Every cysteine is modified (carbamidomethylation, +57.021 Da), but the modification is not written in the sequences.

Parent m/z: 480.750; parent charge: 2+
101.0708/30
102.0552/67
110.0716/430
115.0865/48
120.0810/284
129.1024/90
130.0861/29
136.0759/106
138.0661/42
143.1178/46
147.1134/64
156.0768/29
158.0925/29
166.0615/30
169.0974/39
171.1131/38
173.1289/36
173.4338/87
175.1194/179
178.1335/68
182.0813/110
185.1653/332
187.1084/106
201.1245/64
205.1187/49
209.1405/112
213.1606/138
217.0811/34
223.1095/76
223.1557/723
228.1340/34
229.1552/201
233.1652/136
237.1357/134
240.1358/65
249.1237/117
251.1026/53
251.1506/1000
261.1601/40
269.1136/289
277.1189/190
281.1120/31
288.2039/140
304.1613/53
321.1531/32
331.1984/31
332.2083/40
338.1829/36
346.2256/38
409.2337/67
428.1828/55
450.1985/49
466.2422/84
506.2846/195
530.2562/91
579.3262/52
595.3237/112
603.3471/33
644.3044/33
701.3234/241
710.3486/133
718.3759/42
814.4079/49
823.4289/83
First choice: HLDIGSYR, 0.99
Chemical formula: C42H65N13O13; Monoisotopic mass: 959.4825 Da; Intensity explained: 39%; Bonds covered: 6 of 7; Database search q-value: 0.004
Labelled peaks: 251.1506 -> b2, 223.1557 -> a2, 110.0716 -> immonium H, 175.1194 -> y1, 710.3486 -> y6, 595.3237 -> y5, 136.0759 -> immonium Y, 823.4289 -> y7, 240.1358 -> b4 2+, 338.1829 -> y2, 321.1531 -> y2-NH3, 158.0925 -> y1-NH3

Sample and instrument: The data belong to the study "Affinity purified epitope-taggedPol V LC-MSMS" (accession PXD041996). The sample derives from Arabidopsis thaliana. Recorded for this sample: strain: T87 cell line; material: cultured cells; genotype: stably expressing 3xFLAG-10xHis-NRPE1 and GFP; extract: anti-FLAG affinity purified Pol V complex; medium: JPL3 medium. Digested with trypsin. Instrument: Q Exactive, HCD.